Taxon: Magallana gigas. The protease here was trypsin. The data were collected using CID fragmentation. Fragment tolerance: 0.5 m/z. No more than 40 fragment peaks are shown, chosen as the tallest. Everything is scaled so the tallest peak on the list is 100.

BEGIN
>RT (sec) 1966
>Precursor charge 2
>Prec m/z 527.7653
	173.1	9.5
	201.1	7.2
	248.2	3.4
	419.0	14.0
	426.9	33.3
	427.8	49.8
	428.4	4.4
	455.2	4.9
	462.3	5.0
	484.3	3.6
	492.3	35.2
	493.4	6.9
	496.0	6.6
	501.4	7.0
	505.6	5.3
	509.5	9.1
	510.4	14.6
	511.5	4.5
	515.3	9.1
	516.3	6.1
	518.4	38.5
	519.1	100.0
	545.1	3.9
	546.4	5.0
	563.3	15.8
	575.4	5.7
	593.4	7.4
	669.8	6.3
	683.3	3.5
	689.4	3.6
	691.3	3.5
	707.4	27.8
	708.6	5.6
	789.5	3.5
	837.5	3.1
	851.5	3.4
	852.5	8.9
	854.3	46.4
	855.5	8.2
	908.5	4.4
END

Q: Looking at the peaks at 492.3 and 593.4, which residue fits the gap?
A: The peaks are 101.1 apart, matching threonine (T) with residue mass 101.0.

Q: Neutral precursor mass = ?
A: First m/z − 1.00728, then × 2: 1053.516 Da.

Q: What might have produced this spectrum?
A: SLM(ox)NTPFTK
Confidence: 99%
Alternatives: n/a

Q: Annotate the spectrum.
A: y2 = 248.2 | y4 = 492.3 | y5 = 593.4 | y6 = 707.4 | y7 = 854.3 | y7^2 = 427.8 | y8^2 = 484.3 | b2 = 201.1 | b4 = 462.3 | b5 = 563.3 | b8 = 908.5 | y5-18 = 575.4 | y6-18 = 689.4 | y7-17 = 837.5 | y7-18^2 = 419.0 | b5-17 = 546.4 | b7-18 = 789.5 | a2 = 173.1 | parent-18^2 = 519.1 | y4+i = 493.4 | y6+i = 708.6 | y7+i = 855.5

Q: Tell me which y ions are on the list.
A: y2, y4, y5, y6, y7 and y8.

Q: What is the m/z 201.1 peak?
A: m/z 201.1: b2, the first 2 residues (SL), charge 1+.

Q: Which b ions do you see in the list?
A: b2, b4, b5 and b8.